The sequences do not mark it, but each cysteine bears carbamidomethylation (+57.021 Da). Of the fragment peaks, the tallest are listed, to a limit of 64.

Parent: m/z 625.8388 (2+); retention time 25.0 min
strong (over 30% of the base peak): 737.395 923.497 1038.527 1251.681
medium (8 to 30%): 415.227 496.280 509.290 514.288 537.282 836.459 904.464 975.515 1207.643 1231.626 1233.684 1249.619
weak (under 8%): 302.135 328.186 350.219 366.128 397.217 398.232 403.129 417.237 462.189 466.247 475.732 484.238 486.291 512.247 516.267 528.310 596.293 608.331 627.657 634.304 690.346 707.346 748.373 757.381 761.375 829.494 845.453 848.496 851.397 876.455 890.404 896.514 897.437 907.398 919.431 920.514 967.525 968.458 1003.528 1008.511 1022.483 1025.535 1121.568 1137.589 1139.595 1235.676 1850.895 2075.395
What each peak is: {"y3 +YQR": 466.247, "y4 +A": 537.282, "y6 +LS": 737.395, "y7 +V": 836.459, "y8 +S": 923.497, "y9 +D": 1038.527, "y10 +V": 1137.589, "b3 +IVD": 328.186, "b4 +S": 415.227, "b5 +V": 514.288, "b5-H2O": 496.280, "a5": 486.291, "VDS internal": 302.135}
Match: IVDSVLSAYQR, 0.99
Mods: none
Formula: C55H91N15O18
Theoretical neutral mass: 1249.6667 Da
Bond coverage: 7 of 10
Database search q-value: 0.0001
Precursor neutral mass: 1249.663 Da

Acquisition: The origin of the sample is Phytophthora nicotianae. The study asks which membrane proteins of Phytophthora parasitica zoospores could mediate environmental sensing, and whether they are polarized between flagella and cell body. Flagella and cell bodies were separated by vortexing, enriched for membrane proteins, gel-fractionated into bands and analysed by label-free LC-MS/MS in four biological replicates per fraction. Experimental condition: material: zoospore flagella membrane fraction; time: zoospore stage; medium: V8 liquid medium, then 2% water agar for 7 days, zoospores released in water; extract: membrane-enriched (Mem-PER), SDS-PAGE gel band in-gel tryptic digest. Proteins were proteolysed with trypsin. Instrument of acquisition: timsTOF Pro.